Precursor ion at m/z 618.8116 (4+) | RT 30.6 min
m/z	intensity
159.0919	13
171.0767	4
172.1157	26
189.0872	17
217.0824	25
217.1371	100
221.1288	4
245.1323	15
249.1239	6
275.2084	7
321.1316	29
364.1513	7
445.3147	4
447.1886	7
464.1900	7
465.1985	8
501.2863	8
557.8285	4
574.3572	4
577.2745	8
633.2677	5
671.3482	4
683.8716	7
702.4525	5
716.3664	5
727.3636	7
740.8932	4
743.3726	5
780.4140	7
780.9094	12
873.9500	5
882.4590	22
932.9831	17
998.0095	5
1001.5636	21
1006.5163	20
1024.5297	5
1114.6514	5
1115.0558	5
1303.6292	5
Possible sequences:
#1 MISEFTWPNHDLPSDKEAVKK	0.99
Mods: none | Elemental formula: C111H170N28O34S | Monoisotopic mass: 2471.2155 Da | Matched intensity: 79% | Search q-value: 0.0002
Explained peaks:
y2: 275.2084
y4: 445.3147
y5: 574.3572
y6: 702.4525
y9: 1001.5636
y9^2+: 501.2863
y10: 1114.6514
y10^2+: 557.8285
y12^2+: 683.8716
y13^2+: 740.8932
y15^2+: 882.4590
y16^2+: 932.9831
y17^2+: 1006.5163
y17^3+: 671.3482
y19^3+: 743.3726
b2: 245.1323
y14-H2O^2+: 780.4140
y14-NH3^2+: 780.9094
y15-NH3^2+: 873.9500
y17-NH3^2+: 998.0095
a2: 217.1371
int SE-CO: 189.0872
int SE: 217.0824
int FT-CO: 221.1288
int FT: 249.1239
int SEF: 364.1513
int PNHD: 464.1900
int SEFT: 465.1985
int PNHDL: 577.2745
W immonium: 159.0919

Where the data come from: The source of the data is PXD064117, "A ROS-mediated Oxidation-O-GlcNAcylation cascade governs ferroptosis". Sample species: Homo sapiens. The sample: material: gel band of OGT protein; extract: SDS-PAGE in-gel trypsin digest. Proteins were subjected to digestion with trypsin. Fragmentation: HCD; instrument: Orbitrap Fusion Lumos.